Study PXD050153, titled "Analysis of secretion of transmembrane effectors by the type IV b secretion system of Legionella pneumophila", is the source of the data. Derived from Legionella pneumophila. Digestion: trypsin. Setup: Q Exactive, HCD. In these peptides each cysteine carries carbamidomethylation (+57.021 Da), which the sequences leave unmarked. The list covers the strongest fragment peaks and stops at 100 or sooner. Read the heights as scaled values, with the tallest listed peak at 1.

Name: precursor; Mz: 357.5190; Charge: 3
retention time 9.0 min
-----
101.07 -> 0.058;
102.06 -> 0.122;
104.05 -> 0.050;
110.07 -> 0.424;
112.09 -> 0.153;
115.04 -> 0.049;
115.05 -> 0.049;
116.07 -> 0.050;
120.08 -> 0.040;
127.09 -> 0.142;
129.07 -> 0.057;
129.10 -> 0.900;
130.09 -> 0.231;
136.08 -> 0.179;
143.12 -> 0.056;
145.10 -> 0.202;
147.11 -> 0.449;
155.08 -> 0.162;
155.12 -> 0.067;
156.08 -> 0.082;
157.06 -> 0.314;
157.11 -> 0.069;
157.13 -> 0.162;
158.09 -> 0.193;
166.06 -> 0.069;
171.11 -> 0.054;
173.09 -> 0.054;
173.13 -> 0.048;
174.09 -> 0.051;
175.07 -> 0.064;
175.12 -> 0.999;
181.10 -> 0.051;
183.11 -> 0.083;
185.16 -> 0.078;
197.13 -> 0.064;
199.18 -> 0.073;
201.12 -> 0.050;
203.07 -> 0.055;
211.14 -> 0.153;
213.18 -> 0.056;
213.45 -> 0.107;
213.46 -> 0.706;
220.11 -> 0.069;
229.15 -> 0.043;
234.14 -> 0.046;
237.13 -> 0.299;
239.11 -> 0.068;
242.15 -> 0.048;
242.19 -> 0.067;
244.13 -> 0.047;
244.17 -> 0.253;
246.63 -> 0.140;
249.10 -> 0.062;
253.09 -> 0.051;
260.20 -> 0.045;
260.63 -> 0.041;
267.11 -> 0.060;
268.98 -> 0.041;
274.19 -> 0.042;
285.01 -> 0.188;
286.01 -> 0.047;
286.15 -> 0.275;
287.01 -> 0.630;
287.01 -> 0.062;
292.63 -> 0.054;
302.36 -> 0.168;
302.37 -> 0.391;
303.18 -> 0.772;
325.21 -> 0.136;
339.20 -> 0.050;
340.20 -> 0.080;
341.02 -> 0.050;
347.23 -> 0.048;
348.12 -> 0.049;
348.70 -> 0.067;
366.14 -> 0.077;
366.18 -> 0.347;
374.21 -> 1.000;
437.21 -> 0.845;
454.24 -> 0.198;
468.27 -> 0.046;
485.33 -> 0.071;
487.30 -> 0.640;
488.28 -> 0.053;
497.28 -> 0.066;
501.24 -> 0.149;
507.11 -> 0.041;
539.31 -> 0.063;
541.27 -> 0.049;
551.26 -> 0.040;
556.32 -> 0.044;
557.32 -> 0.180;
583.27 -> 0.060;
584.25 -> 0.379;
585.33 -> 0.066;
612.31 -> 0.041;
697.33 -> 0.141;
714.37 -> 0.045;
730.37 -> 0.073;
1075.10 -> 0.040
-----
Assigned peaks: y1 +R 175.12 | y2 +Q 303.18 | y3 +A 374.21 | y4 +L 487.30 | b2 +VH 237.13 | b3 +E 366.18 | b4 +A 437.21 | b5 +M[Oxidation] 584.25 | b5(2+) 292.63 | b6 +L 697.33 | y1-H2O 157.11 | y1-NH3 158.09 | y2-NH3 286.15 | int EAM[Oxidation] 348.12 | Q immonium 101.07 | E immonium 102.06 | M immonium 104.05 | H immonium 110.07 | R-NH3 immonium 112.09
Putative peptide: VHEAM[Oxidation]LAQR
Match probability: 99%
PTMs: oxidation on M5; Error: +1.2 ppm; Share of listed intensity explained: 42%; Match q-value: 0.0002; Cleavage: one end was not made by the enzyme